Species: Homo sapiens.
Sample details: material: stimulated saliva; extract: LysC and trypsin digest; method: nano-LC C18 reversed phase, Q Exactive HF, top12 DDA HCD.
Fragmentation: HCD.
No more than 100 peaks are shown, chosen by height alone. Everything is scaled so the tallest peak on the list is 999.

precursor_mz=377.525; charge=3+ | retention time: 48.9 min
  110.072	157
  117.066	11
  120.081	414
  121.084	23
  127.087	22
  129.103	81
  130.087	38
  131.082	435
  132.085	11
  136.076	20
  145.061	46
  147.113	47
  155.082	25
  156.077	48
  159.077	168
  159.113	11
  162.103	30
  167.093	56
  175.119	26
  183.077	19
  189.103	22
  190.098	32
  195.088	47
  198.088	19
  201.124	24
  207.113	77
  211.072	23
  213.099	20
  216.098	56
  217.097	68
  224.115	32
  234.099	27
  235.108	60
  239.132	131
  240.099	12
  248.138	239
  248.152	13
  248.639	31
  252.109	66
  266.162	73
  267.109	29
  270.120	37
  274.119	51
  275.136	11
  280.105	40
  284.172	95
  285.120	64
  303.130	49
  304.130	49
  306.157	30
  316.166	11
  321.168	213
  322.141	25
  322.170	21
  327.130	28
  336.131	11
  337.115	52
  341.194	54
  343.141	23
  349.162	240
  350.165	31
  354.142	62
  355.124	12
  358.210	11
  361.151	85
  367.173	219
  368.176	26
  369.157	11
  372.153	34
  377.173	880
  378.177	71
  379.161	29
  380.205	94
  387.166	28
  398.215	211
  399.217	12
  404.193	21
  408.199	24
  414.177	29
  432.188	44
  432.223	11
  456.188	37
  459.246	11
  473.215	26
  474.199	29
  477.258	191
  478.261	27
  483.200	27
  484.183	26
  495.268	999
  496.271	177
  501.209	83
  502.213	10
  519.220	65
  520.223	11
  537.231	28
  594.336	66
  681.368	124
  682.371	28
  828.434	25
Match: SAGSFSVPGGHK 99%
Elemental formula: C49H75N15O16
Calculated mass: 1129.5516 Da
Share of listed intensity explained: 61%
Bonds covered: 10 of 11
Protein: Guanylate-binding protein 6 (GBP6, Q6ZN66)
Ions assigned: 147.113 y1; 284.172 y2; 341.194 y3; 398.215 y4; 495.268 y5; 248.138 y5²⁺; 594.336 y6; 681.368 y7; 828.434 y8; 159.077 b2; 216.098 b3; 303.130 b4; 537.231 b6; 129.103 y1-H2O; 130.087 y1-NH3; 266.162 y2-H2O; 380.205 y4-H2O; 198.088 b3-H2O; 285.120 b4-H2O; 432.188 b5-H2O; 519.220 b6-H2O; 131.082 a2; 275.136 a4; 117.066 int. GS-CO; 127.087 int. PG-CO; 145.061 int. GS; 155.082 int. PG; 167.093 int. GH-CO; 195.088 int. GH; 207.113 int. SF-CO; 217.097 int. SF-H2O; 235.108 int. SF; 252.109 int. GGH; 304.130 int. SFS-H2O; 322.141 int. SFS; 349.162 int. PGGH; 379.161 int. GSFS; 110.072 H immonium; 120.081 F immonium; 121.084 F immonium isotope; 132.085 a2 isotope; 248.639 y5²⁺ isotope; 350.165 int. PGGH isotope; 399.217 y4 isotope; 496.271 y5 isotope; 520.223 b6-H2O isotope; 682.371 y7 isotope